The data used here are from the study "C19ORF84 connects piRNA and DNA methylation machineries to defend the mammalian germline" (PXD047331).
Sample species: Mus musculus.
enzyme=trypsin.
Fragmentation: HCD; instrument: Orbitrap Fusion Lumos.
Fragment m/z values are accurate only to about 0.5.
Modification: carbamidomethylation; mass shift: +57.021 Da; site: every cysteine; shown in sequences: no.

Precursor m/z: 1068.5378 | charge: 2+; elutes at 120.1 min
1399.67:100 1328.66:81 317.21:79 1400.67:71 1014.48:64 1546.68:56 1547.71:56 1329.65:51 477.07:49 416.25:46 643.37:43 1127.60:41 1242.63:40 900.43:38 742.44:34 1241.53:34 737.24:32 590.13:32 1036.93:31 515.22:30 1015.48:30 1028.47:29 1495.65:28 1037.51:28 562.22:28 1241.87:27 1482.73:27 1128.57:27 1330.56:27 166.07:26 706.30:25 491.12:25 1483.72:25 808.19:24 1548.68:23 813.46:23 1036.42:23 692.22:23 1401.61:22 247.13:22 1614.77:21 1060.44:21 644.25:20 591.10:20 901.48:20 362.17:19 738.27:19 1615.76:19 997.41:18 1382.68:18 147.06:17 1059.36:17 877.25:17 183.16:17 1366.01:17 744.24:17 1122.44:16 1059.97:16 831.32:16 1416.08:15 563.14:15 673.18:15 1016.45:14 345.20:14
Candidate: VM(+15.99)DDIM(+15.99)ASNLNSAVQVVGLK
Confidence: 0.99
Modified residues: oxidation on M2 and oxidation on M6
Explained intensity: 67%
Backbone bonds with an ion: 17 of 19
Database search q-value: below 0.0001
From protein: Armadillo repeat-containing X-linked protein 2 (Armcx2, Q6A058)
Position in protein: 624-643
Protein's organism: Mus musculus
Measured neutral mass: 2135.061 Da
Residues whose order the peaks leave open: V1-M2, G18-L19
Explained peaks:
1399.67 y14
1328.66 y13
317.21 y3
1400.67 y14 M+1
1014.48 y10
1546.68 y15
1547.71 y15 M+1
1329.65 y13 M+1
477.07 b4
416.25 y4
643.37 y6
1127.60 y11
900.43 y9
742.44 y7
1241.53 y12
737.24 b6
590.13 b5
515.22 y5
1015.48 y10 M+1
562.22 a5
1128.57 y11 M+1
808.19 b7
813.46 y8
247.13 b2
1060.44 precursor-NH3^2
644.25 y6 M+1
901.48 y9 M+1
362.17 b3
738.27 b6 M+1
997.41 y10-NH3
1382.68 y14-NH3
147.06 y1
1059.36 precursor-H2O^2
877.25 b8-H2O
1122.44 b10